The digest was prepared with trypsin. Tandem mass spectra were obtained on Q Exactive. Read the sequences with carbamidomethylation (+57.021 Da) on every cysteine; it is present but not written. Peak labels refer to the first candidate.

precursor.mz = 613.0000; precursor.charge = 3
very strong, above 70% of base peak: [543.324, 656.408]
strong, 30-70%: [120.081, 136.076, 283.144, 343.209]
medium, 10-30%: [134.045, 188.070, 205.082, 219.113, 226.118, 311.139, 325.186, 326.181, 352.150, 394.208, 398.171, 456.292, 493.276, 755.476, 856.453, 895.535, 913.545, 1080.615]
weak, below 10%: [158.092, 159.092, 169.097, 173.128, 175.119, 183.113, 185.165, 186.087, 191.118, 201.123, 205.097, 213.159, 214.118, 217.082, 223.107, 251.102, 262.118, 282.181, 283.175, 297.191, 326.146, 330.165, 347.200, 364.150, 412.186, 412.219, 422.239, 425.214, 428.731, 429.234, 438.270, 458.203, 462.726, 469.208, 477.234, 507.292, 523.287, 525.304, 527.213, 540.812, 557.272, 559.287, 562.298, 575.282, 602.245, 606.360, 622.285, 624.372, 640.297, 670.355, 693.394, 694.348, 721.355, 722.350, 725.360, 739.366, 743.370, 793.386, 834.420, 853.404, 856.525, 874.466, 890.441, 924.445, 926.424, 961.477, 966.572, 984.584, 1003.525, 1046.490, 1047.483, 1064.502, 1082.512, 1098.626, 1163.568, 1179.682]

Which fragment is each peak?
175.119 -> y1 +R, 343.209 -> y3 +PA, 456.292 -> y4 +I, 543.324 -> y5 +S, 656.408 -> y6 +I, 755.476 -> y7 +V, 856.525 -> y8 +T, 913.545 -> y9 +G, 984.584 -> y10 +A, 1098.626 -> y11 +N, 311.139 -> b2 +YF, 412.186 -> b3 +T, 527.213 -> b4 +D, 640.297 -> b5 +I, 739.366 -> b6 +V, 853.404 -> b7 +N, 924.445 -> b8 +A, 1082.512 -> b10 +GT, 158.092 -> y1-NH3, 326.181 -> y3-NH3, 895.535 -> y9-H2O, 966.572 -> y10-H2O, 1080.615 -> y11-H2O, 540.812 -> y11-H2O^2, 1179.682 -> y12-H2O, 622.285 -> b5-H2O, 721.355 -> b6-H2O, 1064.502 -> b10-H2O, 1163.568 -> b11-H2O, 283.144 -> a2, 169.097 -> PA internal, 173.128 -> TV-CO internal, 183.113 -> TV-H2O internal, 185.165 -> IV-CO internal, 186.087 -> NA internal, 201.123 -> TV internal, 213.159 -> IV internal, 214.118 -> VN internal, 217.082 -> TD internal, 282.181 -> IPA internal, 330.165 -> TDI internal, 364.150 -> FTD internal, 429.234 -> TDIV internal, 477.234 -> FTDI internal, 120.081 -> imm. F, 136.076 -> imm. Y

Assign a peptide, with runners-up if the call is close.
YFTDIVNAGTVISIPAR
Assignment confidence: 0.99

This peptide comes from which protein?
Uncharacterized protein (YWP1, G8BAP4, Candida parapsilosis), residues 77 to 93.

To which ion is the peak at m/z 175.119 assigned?
The ion observed at m/z 175.119 is y1. It represents the last residue (R), charge 1+.